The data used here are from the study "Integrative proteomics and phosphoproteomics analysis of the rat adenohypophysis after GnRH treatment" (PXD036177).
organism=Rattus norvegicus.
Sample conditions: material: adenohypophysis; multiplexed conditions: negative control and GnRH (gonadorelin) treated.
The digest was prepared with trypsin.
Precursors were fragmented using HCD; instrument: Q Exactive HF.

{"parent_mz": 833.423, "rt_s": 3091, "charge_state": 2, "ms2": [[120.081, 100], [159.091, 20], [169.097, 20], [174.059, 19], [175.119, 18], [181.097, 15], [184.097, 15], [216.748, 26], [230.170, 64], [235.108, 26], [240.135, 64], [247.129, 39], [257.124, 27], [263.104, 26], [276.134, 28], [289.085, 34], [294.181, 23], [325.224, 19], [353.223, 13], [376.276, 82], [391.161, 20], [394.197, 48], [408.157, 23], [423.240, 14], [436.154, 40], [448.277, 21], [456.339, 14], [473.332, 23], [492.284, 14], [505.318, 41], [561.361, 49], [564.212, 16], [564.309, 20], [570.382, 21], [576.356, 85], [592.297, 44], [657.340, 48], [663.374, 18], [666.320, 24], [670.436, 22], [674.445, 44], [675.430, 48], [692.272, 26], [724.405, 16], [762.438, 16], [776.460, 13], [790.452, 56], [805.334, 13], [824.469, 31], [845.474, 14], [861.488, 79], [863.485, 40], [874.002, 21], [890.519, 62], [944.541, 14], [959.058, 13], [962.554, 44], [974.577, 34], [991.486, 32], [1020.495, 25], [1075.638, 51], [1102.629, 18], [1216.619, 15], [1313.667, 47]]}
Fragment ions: 376.276 y(1) +K(+229.16) | 505.318 y(2) +E | 576.356 y(3) +A | 675.430 y(4) +V | 790.452 y(5) +D | 861.488 y(6) +A | 974.577 y(7) +L | 1102.629 y(8) +Q | 174.059 b(1) +(+42.01)-M | 289.085 b(2) +D | 436.154 b(3) +F | 564.212 b(4) +Q | 692.272 b(5) +Q | 408.157 a(3) | 391.161 int DFQ | 120.081 immonium F | 230.170 whole tag
Top hit: (+42.01)-MDFQQLADVAEK(+229.16)
ID confidence: 99%
Calculated mass: 1664.8283 Da | Intensity explained: 38% | Bonds covered: 11 of 11